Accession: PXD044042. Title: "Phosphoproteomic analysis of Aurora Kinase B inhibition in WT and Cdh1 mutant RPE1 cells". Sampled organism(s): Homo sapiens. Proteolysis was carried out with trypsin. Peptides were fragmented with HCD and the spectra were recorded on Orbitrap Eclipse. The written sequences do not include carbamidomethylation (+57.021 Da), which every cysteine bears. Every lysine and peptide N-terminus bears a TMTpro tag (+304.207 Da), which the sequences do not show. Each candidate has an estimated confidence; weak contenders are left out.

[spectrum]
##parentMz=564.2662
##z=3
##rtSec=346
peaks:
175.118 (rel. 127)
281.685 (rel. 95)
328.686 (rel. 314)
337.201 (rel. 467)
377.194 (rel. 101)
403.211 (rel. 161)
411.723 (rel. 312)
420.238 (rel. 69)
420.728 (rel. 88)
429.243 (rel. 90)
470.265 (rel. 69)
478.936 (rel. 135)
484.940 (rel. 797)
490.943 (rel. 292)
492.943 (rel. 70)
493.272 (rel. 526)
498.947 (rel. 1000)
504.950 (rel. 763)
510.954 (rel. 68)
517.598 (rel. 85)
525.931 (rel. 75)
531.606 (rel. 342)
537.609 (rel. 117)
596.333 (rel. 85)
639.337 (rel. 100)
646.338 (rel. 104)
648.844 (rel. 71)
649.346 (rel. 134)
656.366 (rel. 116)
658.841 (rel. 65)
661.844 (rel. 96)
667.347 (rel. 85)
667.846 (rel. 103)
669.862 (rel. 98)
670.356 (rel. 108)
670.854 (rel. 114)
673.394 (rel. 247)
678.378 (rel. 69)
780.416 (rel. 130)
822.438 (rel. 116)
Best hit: RET(ph)PS(ph)PRPMR (high, 90%)
Mods: phosphorylation on T3 and phosphorylation on S5
Formula: C58[13C]7H114N20[15N]2O24P2S
Calculated mass: 1689.7748 Da
From protein: Serine/arginine repetitive matrix protein 2 (SRRM2, Q9UQ35)
Location: 2736-2745
Protein's organism: Homo sapiens
Neutral mass: 1689.777 Da
Matched peaks: b(3)-H3PO4^2 at 337.201 | p-H3PO4^3 at 531.606 | y(5)^2 at 328.686 | y(7)-H3PO4^2 at 411.723 | b(3)-H3PO4 at 673.394 | y(3) at 403.211 | y(1) at 175.118 | y(5) at 656.366 | y(7)-H3PO4 at 822.438 | y(5)-NH3 at 639.337